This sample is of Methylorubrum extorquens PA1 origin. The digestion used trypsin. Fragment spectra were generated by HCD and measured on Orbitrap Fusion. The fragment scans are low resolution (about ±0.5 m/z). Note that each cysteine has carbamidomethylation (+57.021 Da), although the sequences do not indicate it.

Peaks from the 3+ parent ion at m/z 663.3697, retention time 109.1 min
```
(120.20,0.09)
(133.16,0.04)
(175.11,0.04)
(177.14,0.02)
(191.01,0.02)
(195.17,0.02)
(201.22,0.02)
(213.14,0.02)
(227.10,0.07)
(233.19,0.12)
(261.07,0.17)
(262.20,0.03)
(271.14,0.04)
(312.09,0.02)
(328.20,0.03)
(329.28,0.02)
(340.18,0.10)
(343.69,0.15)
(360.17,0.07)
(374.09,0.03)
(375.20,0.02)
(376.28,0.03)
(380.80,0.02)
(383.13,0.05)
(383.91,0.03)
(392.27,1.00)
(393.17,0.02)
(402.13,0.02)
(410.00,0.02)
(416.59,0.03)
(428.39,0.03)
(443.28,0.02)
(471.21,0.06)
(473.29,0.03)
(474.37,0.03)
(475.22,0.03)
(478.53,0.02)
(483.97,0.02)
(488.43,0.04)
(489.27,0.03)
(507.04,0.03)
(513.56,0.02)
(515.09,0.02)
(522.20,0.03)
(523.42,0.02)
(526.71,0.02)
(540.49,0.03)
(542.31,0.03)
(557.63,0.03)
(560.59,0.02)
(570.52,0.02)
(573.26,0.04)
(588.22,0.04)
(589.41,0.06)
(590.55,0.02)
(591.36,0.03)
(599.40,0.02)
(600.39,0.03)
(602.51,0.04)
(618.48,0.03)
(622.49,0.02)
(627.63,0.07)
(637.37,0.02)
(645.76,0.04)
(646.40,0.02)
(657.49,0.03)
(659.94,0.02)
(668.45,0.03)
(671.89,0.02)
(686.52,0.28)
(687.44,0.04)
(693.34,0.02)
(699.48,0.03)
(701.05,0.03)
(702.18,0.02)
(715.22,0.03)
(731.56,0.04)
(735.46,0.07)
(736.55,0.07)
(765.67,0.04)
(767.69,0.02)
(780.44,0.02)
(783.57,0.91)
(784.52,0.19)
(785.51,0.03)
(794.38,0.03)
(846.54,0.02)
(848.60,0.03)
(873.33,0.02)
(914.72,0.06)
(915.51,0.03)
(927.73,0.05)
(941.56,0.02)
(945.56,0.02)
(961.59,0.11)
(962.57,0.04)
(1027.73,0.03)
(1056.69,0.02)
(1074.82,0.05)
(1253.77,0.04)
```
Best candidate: LFVLDFPELMPPTLISR
Estimated probability: 0.99
Formula: C95H150N20O24S; Calculated mass: 1987.0853 Da; Intensity explained: 58%; Protein: Glutathione synthetase (gshB, A0AAX3WL19); Protein positions: 126-142; Taxon: Methylorubrum extorquens; Residues the ladder does not order: L1-F2, V3-F6, P7-E8, L9-M10, L14-S16
Fragment ions: 120.20 immonium F | 175.11 y1 | 233.19 a2 | 261.07 b2 | 343.69 y6 2+ | 392.27 y7 2+ | 488.43 y4 | 589.41 y5 | 590.55 y5 isotope | 668.45 y6-H2O | 686.52 y6 | 687.44 y6 isotope | 735.46 b6 | 783.57 y7 | 784.52 y7 isotope | 961.59 b8 | 962.57 b8 isotope | 1027.73 y9 | 1056.69 b9-H2O | 1253.77 y11